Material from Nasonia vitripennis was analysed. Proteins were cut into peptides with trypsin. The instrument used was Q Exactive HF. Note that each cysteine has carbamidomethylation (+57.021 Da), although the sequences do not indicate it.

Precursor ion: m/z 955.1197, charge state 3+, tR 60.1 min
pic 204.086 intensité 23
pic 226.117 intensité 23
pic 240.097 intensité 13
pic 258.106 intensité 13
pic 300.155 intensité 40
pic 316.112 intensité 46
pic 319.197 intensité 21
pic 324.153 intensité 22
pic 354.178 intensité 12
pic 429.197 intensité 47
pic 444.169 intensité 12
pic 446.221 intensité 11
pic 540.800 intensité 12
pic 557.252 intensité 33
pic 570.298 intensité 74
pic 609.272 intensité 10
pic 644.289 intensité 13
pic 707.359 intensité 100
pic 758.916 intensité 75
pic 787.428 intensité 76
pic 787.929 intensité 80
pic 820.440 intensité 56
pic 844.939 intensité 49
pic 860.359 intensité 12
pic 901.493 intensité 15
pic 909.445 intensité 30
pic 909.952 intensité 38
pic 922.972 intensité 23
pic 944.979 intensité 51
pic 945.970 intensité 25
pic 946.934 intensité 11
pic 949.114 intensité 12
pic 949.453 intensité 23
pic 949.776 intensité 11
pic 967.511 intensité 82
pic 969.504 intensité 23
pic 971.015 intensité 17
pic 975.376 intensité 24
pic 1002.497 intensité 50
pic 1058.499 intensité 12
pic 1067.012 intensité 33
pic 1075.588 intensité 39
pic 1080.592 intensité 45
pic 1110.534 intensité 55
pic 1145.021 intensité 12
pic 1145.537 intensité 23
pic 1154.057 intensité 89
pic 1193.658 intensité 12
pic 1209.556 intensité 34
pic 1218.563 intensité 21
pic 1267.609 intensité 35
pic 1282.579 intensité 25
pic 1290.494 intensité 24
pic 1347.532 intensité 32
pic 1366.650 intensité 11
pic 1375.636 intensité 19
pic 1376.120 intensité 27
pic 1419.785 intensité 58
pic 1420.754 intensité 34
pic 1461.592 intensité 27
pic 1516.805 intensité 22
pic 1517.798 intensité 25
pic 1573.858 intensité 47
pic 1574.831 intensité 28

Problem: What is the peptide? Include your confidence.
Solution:
#1 IGEEQSSEDAEDGPPELLFIHGGHTAK, probability 0.99

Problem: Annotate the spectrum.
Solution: 240.097 -> internal-EQ-H2O; 258.106 -> internal-EQ; 300.155 -> b3+; 316.112 -> internal-GEE; 319.197 -> y3+; 324.153 -> internal-PPE; 354.178 -> y7++; 429.197 -> b4+; 444.169 -> internal-GEEQ; 540.800 -> y10++; 557.252 -> b5+; 570.298 -> y6+; 644.289 -> b6+; 707.359 -> y7+; 758.916 -> y14++; 787.428 -> y15++; 787.929 -> y15++ isotope; 820.440 -> y8+; 844.939 -> y16++; 860.359 -> b8+; 909.445 -> y17++; 909.952 -> y17++ isotope; 944.979 -> y18++; 949.114 -> parent-H2O+++; 949.453 -> parent-NH3+++; 967.511 -> y9+; 975.376 -> b9+; 1002.497 -> y19++; 1058.499 -> y20-NH3++; 1067.012 -> y20++; 1080.592 -> y10+; 1110.534 -> y21++; 1145.021 -> y22-H2O++; 1145.537 -> y22-NH3++; 1154.057 -> y22++; 1193.658 -> y11+; 1209.556 -> y23-NH3++; 1282.579 -> y24++; 1290.494 -> b12+; 1347.532 -> b13+; 1375.636 -> y26++; 1419.785 -> y13+; 1516.805 -> y14+; 1517.798 -> y14+ isotope; 1573.858 -> y15+

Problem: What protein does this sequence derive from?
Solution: Histone-binding protein RBBP4-like N-terminal domain-containing protein (100116553, A0A7M7G3P1), residues 355 to 381.

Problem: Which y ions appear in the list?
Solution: y3, y6, y7, y8, y9, y10, y11, y13, y14, y15, y16, y17, y18, y19, y20, y21, y22, y24 and y26.

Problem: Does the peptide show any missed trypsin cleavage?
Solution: No, none.

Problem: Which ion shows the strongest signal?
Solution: At m/z 707.359: y7+, corresponding to the last 7 residues (HGGHTAK), charge 1+.